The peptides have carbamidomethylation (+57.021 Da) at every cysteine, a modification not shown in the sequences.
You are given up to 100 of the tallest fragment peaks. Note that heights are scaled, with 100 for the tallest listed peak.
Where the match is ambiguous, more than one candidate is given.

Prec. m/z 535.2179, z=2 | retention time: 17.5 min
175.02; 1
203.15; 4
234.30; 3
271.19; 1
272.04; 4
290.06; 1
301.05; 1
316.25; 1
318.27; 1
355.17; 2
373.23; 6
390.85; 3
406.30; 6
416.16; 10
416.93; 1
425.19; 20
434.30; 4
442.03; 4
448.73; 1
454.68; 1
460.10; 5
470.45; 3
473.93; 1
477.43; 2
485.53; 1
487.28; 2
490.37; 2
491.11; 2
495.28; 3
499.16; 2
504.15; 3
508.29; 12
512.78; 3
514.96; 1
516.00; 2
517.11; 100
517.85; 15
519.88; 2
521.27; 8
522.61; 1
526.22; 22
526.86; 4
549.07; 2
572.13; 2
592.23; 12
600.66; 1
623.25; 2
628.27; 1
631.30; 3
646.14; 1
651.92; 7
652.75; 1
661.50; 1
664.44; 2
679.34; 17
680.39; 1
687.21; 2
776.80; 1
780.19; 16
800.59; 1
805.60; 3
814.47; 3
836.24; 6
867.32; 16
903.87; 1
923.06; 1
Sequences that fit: {"DSSTSADGDSK": 0.99}
Modified residues: none
Chemical formula: C39H64N12O23
Calculated monoisotopic mass: 1068.4207 Da
Mass error: +0.5 ppm
Intensity explained: 40%
Bonds covered: 7 of 10
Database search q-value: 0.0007
Measured neutral mass: 1068.421 Da
Order taken from the database: D1-S2, G8-D9, S10-K11
Ions assigned: 203.15 [b(2)], 234.30 [y(2)], 272.04 [b(3)-H2O], 373.23 [b(4)-H2O], 390.85 [y(8) 2+], 406.30 [y(4)], 425.19 [y(9)-H2O 2+], 434.30 [y(9) 2+], 460.10 [b(5)-H2O], 504.15 [y(5)-NH3], 526.22 [parent-H2O 2+], 549.07 [b(6)], 592.23 [y(6)], 664.44 [b(7)], 679.34 [y(7)], 680.39 [y(7) 13C], 780.19 [y(8)], 836.24 [b(9)], 867.32 [y(9)]

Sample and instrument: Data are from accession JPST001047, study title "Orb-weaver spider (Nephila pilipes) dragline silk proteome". Taxonomy: Nephila pilipes. Recorded for this sample: material: dragline silk. Digestion enzyme: trypsin. The instrument used was LTQ Orbitrap. Fragments were measured at unit resolution, so match them within 0.5 m/z.